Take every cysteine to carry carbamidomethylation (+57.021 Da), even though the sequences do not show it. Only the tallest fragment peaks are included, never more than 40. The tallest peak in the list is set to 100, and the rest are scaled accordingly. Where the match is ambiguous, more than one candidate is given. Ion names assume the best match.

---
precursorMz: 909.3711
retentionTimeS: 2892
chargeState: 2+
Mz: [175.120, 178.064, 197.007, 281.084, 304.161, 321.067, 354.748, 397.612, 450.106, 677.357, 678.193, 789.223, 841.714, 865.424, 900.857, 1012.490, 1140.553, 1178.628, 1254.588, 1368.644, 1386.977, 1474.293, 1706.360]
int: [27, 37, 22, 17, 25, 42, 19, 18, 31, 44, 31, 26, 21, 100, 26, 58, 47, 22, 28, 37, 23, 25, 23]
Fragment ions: y1 = 175.120, y2 = 304.161, y6 = 677.357, y8 = 865.424, y9 = 1012.490, y10 = 1140.553, y11 = 1254.588, y12 = 1368.644, b2 = 321.067, b3 = 450.106, b5 = 678.193, b6-NH3 = 789.223, precursor-NH3++ = 900.857
Proposed sequence: CCENNQFGMGTSKER
Assignment confidence: very high
Modified residues: only the fixed ones
Molecular formula: C70H112N24O27S3
Calculated mass: 1816.7291 Da
Precursor mass error: -0.8 ppm
Intensity explained: 70%
Bond coverage: 9 of 14
Order not shown by the fragments: G8-M9, G10-K13

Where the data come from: The study's record names Leishmania tarentolae and Trypanosoma cruzi cruzi. The digest was prepared with trypsin. Instrument: Q Exactive.